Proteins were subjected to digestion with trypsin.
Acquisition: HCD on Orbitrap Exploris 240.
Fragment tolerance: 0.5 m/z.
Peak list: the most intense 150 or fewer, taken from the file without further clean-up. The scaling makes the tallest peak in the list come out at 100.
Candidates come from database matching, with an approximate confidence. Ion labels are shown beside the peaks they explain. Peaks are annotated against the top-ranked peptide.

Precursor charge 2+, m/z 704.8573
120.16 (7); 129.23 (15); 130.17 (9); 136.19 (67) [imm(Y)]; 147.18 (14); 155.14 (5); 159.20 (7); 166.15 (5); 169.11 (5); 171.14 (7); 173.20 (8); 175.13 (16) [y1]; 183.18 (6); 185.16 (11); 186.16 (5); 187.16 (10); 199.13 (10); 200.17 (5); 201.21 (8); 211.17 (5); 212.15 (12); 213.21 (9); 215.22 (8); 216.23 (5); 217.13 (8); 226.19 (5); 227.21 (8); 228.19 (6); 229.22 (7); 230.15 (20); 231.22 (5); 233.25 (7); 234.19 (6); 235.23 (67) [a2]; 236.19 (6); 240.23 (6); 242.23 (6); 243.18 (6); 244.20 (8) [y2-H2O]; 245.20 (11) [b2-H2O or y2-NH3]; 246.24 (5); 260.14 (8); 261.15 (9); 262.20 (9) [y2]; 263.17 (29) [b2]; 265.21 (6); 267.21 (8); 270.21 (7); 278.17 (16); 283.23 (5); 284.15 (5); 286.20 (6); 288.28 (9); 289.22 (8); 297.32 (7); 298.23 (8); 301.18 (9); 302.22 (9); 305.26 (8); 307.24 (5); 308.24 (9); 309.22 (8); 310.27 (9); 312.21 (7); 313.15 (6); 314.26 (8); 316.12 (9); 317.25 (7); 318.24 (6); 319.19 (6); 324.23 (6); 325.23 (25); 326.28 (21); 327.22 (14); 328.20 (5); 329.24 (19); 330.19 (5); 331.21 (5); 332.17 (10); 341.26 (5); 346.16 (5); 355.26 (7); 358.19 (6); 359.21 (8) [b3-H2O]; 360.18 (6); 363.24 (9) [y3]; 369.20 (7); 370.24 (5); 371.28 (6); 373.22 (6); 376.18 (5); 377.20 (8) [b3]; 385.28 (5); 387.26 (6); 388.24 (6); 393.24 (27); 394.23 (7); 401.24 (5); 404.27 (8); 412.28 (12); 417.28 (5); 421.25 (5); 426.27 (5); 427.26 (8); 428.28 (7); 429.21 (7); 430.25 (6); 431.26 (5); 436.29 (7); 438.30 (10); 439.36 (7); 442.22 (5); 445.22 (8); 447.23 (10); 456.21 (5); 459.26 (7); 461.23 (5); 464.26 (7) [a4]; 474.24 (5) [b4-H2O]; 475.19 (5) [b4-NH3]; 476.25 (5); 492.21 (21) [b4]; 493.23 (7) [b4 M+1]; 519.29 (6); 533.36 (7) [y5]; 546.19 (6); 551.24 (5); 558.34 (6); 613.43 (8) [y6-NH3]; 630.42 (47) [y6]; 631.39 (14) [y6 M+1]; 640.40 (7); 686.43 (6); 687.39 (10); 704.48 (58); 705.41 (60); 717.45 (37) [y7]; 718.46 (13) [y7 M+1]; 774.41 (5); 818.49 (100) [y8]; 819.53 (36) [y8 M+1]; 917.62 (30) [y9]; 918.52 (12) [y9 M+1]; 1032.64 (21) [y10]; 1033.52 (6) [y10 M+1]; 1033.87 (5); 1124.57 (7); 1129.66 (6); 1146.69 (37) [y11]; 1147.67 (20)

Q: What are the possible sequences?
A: VYNDVTSPGLTSR - confident

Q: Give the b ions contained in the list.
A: b2, b3 and b4.

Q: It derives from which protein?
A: Uncharacterized protein LOC726354 (LOC726354, A0A7M7FYZ2), residues 270 to 282.

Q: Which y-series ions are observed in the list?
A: y1, y2, y3, y5, y6, y7, y8, y9, y10 and y11.